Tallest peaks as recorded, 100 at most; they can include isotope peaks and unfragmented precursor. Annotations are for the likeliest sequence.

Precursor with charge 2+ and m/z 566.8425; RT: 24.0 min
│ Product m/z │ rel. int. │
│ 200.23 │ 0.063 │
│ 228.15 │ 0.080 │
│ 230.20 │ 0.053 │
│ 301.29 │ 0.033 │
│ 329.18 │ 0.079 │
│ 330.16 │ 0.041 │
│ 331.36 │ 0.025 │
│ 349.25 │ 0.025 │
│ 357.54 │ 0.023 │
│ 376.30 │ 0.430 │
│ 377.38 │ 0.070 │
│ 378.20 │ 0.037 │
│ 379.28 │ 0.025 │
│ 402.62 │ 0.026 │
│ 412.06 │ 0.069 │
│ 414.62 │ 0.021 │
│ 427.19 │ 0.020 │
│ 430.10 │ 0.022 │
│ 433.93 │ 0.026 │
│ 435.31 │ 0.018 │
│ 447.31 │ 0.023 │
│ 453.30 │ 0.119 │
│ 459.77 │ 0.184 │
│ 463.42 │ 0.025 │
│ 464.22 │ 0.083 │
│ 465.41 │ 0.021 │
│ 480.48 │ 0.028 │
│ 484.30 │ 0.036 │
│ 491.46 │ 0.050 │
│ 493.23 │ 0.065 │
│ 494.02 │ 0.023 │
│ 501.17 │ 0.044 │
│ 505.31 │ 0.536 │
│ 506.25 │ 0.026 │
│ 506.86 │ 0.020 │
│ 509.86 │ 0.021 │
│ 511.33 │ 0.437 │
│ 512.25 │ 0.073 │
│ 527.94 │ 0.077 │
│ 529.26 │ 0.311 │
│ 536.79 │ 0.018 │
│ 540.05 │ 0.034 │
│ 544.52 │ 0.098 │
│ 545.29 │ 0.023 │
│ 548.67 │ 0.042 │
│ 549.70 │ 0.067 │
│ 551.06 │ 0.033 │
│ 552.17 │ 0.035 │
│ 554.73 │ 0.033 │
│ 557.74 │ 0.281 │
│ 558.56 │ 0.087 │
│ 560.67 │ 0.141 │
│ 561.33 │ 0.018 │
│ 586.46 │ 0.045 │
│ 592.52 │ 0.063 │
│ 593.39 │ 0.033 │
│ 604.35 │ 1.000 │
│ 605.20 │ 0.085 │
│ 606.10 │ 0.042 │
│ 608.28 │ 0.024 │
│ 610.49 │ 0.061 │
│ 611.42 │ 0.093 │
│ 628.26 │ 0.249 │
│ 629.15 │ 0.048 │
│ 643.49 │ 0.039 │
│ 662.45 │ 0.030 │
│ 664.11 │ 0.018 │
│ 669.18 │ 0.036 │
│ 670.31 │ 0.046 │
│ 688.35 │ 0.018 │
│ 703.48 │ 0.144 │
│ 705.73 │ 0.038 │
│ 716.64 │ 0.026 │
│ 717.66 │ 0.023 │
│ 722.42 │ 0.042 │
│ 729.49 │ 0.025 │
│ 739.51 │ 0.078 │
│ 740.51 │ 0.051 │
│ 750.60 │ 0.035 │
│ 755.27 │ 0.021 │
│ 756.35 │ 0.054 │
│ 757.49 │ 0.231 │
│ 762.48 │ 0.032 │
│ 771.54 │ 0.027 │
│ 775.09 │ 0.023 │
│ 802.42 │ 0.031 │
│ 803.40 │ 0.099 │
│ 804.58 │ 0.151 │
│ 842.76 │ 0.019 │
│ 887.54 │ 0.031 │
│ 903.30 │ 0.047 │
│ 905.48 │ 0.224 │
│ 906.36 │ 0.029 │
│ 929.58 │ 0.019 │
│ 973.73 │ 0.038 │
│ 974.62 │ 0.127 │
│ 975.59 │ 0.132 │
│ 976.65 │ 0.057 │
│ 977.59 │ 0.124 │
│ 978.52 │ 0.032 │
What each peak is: 376.30: y1 +K(tmt), 505.31: y2 +E, 604.35: y3 +V, 703.48: y4 +V, 804.58: y5 +T, 905.48: y6 +T, 453.30: y6²⁺, 228.15: b2 +NI, 329.18: b3 +T, 529.26: b5 +TV, 628.26: b6 +V, 757.49: b7 +E, 887.54: y6-H2O, 511.33: b5-H2O, 611.42: b6-NH3, 200.23: a2, 557.74: precursor-H2O²⁺, 377.38: y1 iso1, 506.25: y2 iso1, 605.20: y3 iso1, 629.15: b6 iso1, 906.36: y6 iso1
What it could be:
1) NITTVVEK(tmt), probability 99%
PTMs: a TMT 6/10/11-plex tag on K8 | Elemental formula: C47[13C]4H90N11[15N]O16 | Calculated monoisotopic mass: 1131.6702 Da | Error: +0.2 ppm | Measured neutral mass: 1131.670 Da | Order not shown by the fragments: N1-I2

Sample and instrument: Organisms in this study: Homo sapiens and Mus musculus. Sample details: material: sorted blood reticulocytes; method: TMT multiplexed, SPS-MS3 with FAIMS; fraction: BPRP fraction 10. Enzyme: trypsin. For these spectra the fragmentation method was CID. Low-resolution MS/MS; allow 0.5 m/z on fragment masses.